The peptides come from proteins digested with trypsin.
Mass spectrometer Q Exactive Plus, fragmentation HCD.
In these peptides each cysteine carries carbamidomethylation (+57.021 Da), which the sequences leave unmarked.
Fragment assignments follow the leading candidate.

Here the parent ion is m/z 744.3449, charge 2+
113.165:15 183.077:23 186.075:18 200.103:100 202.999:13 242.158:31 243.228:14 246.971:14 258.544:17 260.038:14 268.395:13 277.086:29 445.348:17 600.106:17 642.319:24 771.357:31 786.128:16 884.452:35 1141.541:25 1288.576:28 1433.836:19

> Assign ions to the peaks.
y2 +SK(+8) 242.158
y6 642.319
y7 +E 771.357
y8 +L 884.452
y10 +EQ 1141.541
y11 +M(ox) 1288.576
b2 +AQ 200.103
b2-NH3 183.077
int. M(ox)E 277.086

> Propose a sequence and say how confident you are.
AQM(ox)EQLEAEEASK(+8), 0.99

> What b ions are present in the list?
b2.

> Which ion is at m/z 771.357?
m/z 771.357 corresponds to y7, i.e. the last 7 residues (EAEEASK), charge 1+.